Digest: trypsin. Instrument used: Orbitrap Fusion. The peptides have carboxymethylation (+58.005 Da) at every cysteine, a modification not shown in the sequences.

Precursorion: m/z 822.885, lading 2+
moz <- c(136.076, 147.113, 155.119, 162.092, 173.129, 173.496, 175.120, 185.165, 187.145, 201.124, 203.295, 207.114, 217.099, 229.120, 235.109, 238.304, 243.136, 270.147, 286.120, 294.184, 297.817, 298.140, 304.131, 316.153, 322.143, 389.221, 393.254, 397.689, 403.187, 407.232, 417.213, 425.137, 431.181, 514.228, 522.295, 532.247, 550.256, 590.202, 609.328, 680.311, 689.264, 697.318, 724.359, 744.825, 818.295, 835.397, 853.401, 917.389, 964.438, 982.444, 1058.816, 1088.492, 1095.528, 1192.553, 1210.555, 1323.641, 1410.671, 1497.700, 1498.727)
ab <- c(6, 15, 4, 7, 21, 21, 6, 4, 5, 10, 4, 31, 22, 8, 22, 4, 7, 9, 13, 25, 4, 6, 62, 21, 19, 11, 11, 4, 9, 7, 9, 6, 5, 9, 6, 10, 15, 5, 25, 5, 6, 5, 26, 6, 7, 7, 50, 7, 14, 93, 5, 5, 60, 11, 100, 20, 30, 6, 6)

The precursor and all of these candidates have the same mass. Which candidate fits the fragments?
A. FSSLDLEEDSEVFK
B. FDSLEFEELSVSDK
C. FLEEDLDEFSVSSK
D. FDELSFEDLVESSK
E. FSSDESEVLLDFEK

Selected: A, FSSLDLEEDSEVFK. Looking at matched b and y ions, we get 16 for A, 2 for B, 2 for C, 2 for D and 6 for E.

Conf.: 99%
What each peak is:
m/z 147.11: y1
m/z 173.13: int. SL-CO
m/z 201.12: int. SL
m/z 207.11: a2
m/z 217.10: b2-H2O
m/z 229.12: int. LD
m/z 235.11: b2
m/z 243.14: int. LE
m/z 294.18: y2
m/z 298.14: int. SLD-H2O
m/z 304.13: b3-H2O
m/z 316.15: int. SLD
m/z 322.14: b3
m/z 393.25: y3
m/z 403.19: int. SSLD
m/z 417.21: b4-H2O
m/z 431.18: int. DSEV
m/z 522.30: y4
m/z 532.25: b5-H2O
m/z 550.26: b5
m/z 609.33: y5
m/z 724.36: y6
m/z 853.40: y7
m/z 964.44: y8-H2O
m/z 982.44: y8
m/z 1095.53: y9
m/z 1192.55: y10-H2O
m/z 1210.56: y10
m/z 1323.64: y11
m/z 1410.67: y12
m/z 1497.70: y13